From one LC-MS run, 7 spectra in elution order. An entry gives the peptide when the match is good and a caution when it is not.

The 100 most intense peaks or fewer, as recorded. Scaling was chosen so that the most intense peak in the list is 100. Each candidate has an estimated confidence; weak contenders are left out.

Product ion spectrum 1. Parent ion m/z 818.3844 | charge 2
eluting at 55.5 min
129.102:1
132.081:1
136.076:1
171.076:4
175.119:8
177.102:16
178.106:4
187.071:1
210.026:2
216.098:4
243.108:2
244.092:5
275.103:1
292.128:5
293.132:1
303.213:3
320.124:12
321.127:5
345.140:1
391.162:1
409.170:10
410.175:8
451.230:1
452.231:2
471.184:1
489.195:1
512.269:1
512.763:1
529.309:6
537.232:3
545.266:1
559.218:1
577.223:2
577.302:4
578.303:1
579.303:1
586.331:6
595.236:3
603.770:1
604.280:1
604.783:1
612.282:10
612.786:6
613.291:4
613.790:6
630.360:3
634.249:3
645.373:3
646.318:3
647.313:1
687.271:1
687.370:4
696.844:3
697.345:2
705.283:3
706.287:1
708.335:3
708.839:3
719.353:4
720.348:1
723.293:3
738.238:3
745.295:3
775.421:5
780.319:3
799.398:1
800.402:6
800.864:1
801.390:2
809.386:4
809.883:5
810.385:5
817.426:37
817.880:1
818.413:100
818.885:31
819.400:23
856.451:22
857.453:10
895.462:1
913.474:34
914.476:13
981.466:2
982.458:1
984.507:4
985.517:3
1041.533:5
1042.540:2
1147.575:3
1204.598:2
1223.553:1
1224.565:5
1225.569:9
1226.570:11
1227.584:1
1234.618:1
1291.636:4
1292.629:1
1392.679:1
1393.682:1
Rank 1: (+57.02)-GETGSYQPETPEKR
Reliability: 25%
Not ruled out: GE(+57.02)TGSYQPETPEKR, 15%; GEGTSYQPETPE(+57.02)KR, 10%; GETGSYQPE(+57.02)TPEKR, 10%
Neutral mass: 1634.754 Da
Fragment ions (first sequence): 136.076 (Imm-Y) | 175.119 (y1) | 216.098 (a2) | 244.092 (b2) | 303.213 (y2) | 345.140 (b3) | 409.170 (internal-TGSY) | 471.184 (b5-H2O) | 489.195 (b5) | 529.309 (y4) | 630.360 (y5) | 634.249 (b6-H2O) | 646.318 (y11^2) | 696.844 (y12^2) | 697.345 (y12^2 13C) | 780.319 (b7) | 809.386 (prec-H2O^2) | 809.883 (prec-NH3^2) | 810.385 (prec-NH3^2 13C) | 856.451 (y7) | 857.453 (y7 13C) | 984.507 (y8) | 985.517 (y8 13C) | 1147.575 (y9) | 1234.618 (y10) | 1291.636 (y11) | 1292.629 (y11 13C) | 1392.679 (y12) | 1393.682 (y12 13C)

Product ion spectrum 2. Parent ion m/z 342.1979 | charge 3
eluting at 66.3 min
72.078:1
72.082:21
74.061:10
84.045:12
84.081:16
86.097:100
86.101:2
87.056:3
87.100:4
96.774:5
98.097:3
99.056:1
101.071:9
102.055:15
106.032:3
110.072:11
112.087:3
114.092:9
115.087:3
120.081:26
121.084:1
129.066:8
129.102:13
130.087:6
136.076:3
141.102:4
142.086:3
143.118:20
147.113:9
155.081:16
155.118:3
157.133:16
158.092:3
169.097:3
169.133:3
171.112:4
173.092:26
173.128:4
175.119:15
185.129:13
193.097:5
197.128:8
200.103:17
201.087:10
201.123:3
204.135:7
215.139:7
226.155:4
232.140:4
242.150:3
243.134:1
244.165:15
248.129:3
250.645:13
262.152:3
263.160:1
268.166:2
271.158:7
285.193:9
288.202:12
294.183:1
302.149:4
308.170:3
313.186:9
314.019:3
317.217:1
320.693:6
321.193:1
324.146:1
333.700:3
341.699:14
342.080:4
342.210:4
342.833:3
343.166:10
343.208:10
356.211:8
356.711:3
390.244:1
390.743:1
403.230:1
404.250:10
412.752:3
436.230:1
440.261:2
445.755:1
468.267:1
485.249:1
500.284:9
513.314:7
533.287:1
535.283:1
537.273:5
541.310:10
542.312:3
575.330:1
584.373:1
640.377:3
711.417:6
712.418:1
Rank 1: no reliable match
Neutral mass: 1023.572 Da

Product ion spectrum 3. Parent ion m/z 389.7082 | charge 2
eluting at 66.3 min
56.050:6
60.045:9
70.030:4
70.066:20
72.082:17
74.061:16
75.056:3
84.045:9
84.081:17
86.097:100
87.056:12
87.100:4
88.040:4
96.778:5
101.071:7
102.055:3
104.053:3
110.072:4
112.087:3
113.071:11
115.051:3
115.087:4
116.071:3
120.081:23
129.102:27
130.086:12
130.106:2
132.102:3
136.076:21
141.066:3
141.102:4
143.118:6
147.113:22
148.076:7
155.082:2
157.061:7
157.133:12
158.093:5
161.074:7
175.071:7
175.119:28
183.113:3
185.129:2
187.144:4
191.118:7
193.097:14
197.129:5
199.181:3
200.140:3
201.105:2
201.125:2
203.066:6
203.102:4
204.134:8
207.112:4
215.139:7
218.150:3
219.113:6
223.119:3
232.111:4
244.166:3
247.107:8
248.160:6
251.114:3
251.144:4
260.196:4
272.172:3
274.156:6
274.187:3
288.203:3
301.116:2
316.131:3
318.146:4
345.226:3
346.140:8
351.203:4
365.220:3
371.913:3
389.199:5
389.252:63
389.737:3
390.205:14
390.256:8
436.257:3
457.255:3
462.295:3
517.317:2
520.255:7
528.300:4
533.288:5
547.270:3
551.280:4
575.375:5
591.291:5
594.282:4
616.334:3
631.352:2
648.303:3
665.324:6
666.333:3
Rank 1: LNDAFAK
Reliability: 90%
Calculated monoisotopic mass: 777.4021 Da
Precursor mass error: -0.3 ppm
Neutral mass: 777.402 Da
Residues the ladder does not order: none
Fragment ions: 84.081 (Imm-K-NH3) | 86.097 (Imm-L/I) | 87.056 (Imm-N) | 87.100 (Imm-L/I 13C) | 88.040 (Imm-D) | 120.081 (Imm-F) | 129.102 (y1-H2O) | 130.086 (y1-NH3) | 130.106 (y1-H2O 13C) | 147.113 (y1) | 200.140 (a2) | 201.125 (y2-NH3) | 218.150 (y2) | 301.116 (internal-NDA) | 365.220 (y3) | 436.257 (y4) | 551.280 (y5) | 648.303 (y6-NH3) | 665.324 (y6) | 666.333 (y6 13C)

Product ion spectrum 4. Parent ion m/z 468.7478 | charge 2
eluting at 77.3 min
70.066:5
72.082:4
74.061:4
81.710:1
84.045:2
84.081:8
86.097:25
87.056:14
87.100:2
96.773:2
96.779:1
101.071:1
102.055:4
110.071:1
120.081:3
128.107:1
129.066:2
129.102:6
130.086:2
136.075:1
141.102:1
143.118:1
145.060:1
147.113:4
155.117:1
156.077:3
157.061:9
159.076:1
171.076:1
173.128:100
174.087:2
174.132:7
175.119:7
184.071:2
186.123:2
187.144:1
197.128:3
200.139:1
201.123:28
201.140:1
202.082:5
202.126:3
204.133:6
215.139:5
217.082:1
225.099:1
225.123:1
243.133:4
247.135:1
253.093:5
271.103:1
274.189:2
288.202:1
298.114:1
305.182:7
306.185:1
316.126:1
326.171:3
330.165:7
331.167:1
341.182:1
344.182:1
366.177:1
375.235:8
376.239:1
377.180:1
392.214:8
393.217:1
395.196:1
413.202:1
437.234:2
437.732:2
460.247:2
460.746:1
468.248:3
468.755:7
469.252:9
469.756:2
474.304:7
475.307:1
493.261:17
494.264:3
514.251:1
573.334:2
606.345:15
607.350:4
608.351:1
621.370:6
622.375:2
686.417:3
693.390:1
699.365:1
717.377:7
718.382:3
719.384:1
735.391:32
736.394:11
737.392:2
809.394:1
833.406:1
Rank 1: (+57.02)-GSNFVTVR
Reliability: 40%
Neutral mass: 935.481 Da
Fragment ions: 72.082 (Imm-V) | 74.061 (Imm-T) | 87.056 (a1) | 120.081 (Imm-F) | 174.087 (a2) | 175.119 (y1) | 184.071 (b2-H2O) | 202.082 (b2) | 274.189 (y2) | 298.114 (b3-H2O) | 316.126 (b3) | 375.235 (y3) | 376.239 (y3 13C) | 474.304 (y4) | 475.307 (y4 13C) | 621.370 (y5) | 622.375 (y5 13C)

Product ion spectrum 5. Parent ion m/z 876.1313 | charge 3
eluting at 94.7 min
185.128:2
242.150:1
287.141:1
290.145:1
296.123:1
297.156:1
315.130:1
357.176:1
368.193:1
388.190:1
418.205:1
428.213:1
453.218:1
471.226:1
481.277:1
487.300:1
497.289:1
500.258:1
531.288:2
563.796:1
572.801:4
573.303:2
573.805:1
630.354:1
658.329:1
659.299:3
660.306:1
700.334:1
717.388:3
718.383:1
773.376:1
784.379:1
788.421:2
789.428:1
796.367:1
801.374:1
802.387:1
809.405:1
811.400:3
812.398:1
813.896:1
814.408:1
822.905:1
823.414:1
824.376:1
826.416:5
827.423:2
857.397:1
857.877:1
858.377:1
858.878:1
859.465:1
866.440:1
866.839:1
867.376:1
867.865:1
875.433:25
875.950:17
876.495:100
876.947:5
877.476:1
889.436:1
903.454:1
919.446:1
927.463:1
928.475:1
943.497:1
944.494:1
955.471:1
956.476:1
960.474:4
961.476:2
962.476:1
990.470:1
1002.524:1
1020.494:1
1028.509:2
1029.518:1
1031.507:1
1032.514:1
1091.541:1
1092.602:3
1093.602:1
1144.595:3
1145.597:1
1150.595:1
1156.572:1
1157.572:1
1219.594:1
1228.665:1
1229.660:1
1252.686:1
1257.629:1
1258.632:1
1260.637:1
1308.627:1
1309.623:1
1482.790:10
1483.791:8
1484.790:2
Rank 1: DGEIVLRYVSYALLAGDASVLQDR at M+3
Reliability: 90%
Calculated monoisotopic mass: 2622.3653 Da
Neutral mass: 2625.372 Da (M+3 peak)
Residues the ladder does not order: D1-L13, D23-R24
Fragment ions: 242.150 (internal-LAG) | 290.145 (y2) | 315.130 (internal-AGDA) | 357.176 (internal-LQD) | 418.205 (y3) | 531.288 (y4) | 563.796 (y11-H2O^2) | 572.801 (y11^2) | 573.303 (y11^2 13C) | 573.805 (y11^2 13C2) | 630.354 (y5) | 717.388 (y6) | 788.421 (y7) | 789.428 (y7 13C) | 903.454 (y8) | 960.474 (y9) | 961.476 (y9 13C) | 962.476 (y9 13C2) | 1031.507 (y10) | 1032.514 (y10 13C) | 1144.595 (y11) | 1145.597 (y11 13C)

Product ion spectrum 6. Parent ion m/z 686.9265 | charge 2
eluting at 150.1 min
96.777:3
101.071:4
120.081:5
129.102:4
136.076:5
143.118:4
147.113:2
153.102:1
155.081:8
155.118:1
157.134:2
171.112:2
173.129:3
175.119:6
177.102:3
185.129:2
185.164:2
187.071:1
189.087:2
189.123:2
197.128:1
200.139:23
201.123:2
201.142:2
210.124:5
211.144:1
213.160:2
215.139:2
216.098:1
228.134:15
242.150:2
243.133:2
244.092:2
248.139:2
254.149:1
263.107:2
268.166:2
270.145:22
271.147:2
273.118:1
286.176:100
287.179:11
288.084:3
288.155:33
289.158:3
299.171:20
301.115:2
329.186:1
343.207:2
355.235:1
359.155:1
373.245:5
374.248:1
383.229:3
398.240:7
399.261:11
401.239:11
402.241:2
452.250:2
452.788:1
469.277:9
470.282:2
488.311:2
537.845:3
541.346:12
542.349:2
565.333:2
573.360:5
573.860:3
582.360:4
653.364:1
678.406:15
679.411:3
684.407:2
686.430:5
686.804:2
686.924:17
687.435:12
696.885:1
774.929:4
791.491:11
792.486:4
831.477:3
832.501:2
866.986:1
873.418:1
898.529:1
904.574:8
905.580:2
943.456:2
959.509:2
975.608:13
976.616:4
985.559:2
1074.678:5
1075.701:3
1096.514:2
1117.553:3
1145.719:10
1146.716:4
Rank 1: (+57.02)-GIAVAILHPGLVR
Reliability: 45%
Neutral mass: 1371.838 Da
Fragment ions: 175.119 (y1) | 200.139 (a2) | 201.142 (a2 13C) | 210.124 (b2-H2O) | 228.134 (b2) | 242.150 (internal-AVA) | 268.166 (internal-PGL) | 299.171 (b3) | 355.235 (internal-IAVA) | 398.240 (b4) | 452.788 (y8^2) | 469.277 (b5) | 470.282 (b5 13C) | 488.311 (y9^2) | 537.845 (y10^2) | 541.346 (y5) | 542.349 (y5 13C) | 573.360 (y11^2) | 573.860 (y11^2 13C) | 582.360 (b6) | 678.406 (y6) | 679.411 (y6 13C) | 686.924 (prec^2) | 791.491 (y7) | 832.501 (b8) | 904.574 (y8) | 905.580 (y8 13C) | 975.608 (y9) | 976.616 (y9 13C) | 1074.678 (y10) | 1145.719 (y11) | 1146.716 (y11 13C)

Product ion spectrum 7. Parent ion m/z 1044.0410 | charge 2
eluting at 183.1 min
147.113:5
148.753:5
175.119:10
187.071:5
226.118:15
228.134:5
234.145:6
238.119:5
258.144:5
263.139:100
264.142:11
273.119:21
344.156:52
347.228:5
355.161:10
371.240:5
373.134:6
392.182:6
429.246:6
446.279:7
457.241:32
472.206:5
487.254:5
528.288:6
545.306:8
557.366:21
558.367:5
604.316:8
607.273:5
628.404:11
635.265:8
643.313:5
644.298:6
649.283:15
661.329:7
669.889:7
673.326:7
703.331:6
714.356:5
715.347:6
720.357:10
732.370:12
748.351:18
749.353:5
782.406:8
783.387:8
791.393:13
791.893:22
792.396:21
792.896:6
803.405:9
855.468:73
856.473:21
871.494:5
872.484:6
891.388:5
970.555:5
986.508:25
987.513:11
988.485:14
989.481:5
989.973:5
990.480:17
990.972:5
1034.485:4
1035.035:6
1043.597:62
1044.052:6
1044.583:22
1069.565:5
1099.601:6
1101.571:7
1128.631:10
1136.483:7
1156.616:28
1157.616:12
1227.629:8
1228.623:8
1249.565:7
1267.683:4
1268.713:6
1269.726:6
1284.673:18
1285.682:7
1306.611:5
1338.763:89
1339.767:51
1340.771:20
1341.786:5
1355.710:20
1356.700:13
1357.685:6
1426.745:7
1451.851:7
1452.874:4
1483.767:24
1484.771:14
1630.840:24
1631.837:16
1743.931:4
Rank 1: (+57.02)-SQAIFGAAQGLMPGGVSSPVR
Reliability: 65%
Neutral mass: 2086.067 Da
Fragment ions: 175.119 (y1) | 273.119 (b2) | 344.156 (b3) | 371.240 (y3) | 429.246 (a4) | 457.241 (b4) | 545.306 (y5) | 644.298 (b6-NH3) | 661.329 (b6) | 714.356 (b7-H2O) | 715.347 (b7-NH3) | 732.370 (b7) | 803.405 (b8) | 855.468 (y9) | 856.473 (y9 13C) | 986.508 (y10) | 987.513 (y10 13C) | 988.485 (b10) | 989.481 (b10 13C) | 1035.035 (prec-H2O^2) | 1099.601 (y11) | 1101.571 (b11) | 1156.616 (y12) | 1157.616 (y12 13C) | 1284.673 (y13) | 1285.682 (y13 13C) | 1355.710 (y14) | 1426.745 (y15) | 1483.767 (y16) | 1484.771 (y16 13C) | 1630.840 (y17) | 1631.837 (y17 13C) | 1743.931 (y18)

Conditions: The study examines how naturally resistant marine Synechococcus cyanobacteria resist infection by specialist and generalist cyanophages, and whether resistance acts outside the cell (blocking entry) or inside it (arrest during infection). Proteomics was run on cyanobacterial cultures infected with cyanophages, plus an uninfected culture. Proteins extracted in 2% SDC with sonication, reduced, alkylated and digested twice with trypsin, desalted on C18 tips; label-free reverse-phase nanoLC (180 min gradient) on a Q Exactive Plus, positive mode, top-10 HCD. Sample details: organism: Synechococcus; treatment: cyanophage infection. Enzyme: trypsin. Method used for fragmentation: HCD.